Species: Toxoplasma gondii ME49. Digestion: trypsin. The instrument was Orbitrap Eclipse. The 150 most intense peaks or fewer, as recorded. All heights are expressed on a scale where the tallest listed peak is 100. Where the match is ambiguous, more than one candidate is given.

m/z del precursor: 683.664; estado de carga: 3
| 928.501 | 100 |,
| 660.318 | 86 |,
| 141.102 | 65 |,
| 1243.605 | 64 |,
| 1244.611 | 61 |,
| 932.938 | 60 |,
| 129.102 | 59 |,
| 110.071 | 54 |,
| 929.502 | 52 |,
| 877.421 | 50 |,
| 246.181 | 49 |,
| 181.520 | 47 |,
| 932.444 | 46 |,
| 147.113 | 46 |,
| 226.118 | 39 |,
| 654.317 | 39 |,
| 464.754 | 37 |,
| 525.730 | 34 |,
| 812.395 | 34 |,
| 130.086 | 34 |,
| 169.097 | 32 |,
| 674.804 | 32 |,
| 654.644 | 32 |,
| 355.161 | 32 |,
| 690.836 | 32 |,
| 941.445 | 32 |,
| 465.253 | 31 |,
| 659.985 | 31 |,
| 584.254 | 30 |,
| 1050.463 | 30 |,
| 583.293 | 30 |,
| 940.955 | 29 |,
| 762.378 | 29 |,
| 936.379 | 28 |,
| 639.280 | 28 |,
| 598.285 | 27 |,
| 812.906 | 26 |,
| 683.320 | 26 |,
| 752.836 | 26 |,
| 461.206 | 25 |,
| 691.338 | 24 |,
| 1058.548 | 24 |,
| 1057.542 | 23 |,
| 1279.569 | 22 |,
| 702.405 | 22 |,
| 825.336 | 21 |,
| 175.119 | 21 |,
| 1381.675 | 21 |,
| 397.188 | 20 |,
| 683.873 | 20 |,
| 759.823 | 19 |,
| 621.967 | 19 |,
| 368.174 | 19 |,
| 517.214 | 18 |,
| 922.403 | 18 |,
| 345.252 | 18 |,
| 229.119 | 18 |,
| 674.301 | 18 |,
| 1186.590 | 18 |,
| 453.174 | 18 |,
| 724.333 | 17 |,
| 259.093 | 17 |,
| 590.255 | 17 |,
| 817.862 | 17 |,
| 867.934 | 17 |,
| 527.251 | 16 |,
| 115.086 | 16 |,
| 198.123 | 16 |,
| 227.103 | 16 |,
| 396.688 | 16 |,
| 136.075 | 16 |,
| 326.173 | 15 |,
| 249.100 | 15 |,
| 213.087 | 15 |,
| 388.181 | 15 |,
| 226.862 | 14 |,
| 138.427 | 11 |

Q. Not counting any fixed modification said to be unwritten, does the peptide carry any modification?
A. No, there is none to report.

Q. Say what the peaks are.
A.
mz,ion
147.113,y1+ +K
246.181,y2+ +V
345.252,y3+ +V
702.405,y6+ +VEE
928.501,y8+ +PE
464.754,y8++
1057.542,y9+ +E
1186.590,y10+ +E
1243.605,y11+ +G
690.836,y12++ +H
812.395,y15++ +TAA
940.955,y17++ +QE
659.985,y18+++ +P
169.097,b2+ +AP
527.251,b5+ +QET
598.285,b6+ +A
674.301,b13++
129.102,y1-H2O+
130.086,y1-NH3+
932.444,y17-NH3++
141.102,a2+
326.173,internal PEV
355.161,internal PQE
453.174,internal HGEE
584.254,internal PEVEE
110.071,immonium H
465.253,y8++ M+1
691.338,y12++ M+1
929.502,y8+ M+1
932.938,y17-NH3++ M+1
1058.548,y9+ M+1
1244.611,y11+ M+1

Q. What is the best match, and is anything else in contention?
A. APQETAAHGEEPEVEEVVK
Chance of being right: 0.99